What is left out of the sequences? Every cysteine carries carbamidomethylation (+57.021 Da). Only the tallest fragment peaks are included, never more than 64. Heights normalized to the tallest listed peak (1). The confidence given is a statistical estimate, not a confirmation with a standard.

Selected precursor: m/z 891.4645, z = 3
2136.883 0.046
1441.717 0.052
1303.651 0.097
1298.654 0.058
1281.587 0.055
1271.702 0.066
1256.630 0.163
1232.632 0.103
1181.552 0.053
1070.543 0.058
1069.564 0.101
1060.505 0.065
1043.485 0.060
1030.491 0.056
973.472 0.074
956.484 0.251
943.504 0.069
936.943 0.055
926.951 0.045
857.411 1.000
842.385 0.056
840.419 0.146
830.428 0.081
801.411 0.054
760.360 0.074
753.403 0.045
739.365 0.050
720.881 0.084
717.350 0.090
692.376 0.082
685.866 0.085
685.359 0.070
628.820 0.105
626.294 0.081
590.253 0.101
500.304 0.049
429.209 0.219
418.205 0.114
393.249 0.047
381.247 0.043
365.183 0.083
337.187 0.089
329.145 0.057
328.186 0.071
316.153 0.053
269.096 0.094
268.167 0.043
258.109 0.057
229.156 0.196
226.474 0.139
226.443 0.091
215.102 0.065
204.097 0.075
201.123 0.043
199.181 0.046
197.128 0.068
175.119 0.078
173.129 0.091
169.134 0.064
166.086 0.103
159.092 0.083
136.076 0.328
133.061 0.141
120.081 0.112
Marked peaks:
136.076: immonium Y
169.134: internal VP-28
173.129: internal TV-28
175.119: y1
197.128: internal VP
199.181: a2
201.123: internal TV
215.102: internal VD
258.109: y5-18^2
268.167: internal PGL
316.153: internal TVD
381.247: b4-18
418.205: y4
429.209: y9^2
500.304: b5
590.253: y6
760.360: y8
830.428: y16^2
857.411: y9
956.484: y10
1069.564: y11
1232.632: y12
1256.630: b12
1303.651: y13
Putative peptide: LITATVDEGLNEIAYIVPGLGDAGDR
Probability: 90%
Chemical formula: C117H190N30O41
Theoretical neutral mass: 2671.3705 Da
Precursor mass error: +0.4 ppm
Cleavages seen: 12 of 25
Neutral mass: 2671.372 Da

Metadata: FLAG immunoprecipitation from cell lysates; reduction with TCEP, alkylation with iodoacetamide, trypsin digestion 16 h at 37 °C, C18 cleanup; LC-MS/MS on Orbitrap, Proteome Discoverer results. Experimental condition: organism: Mycobacterium smegmatis; material: cell lysate immunoprecipitate; treatment: anti-FLAG pull-down; time: 12 h growth. Peptides were generated by digestion with trypsin. Fragment spectra were generated by HCD and measured on orbitrap.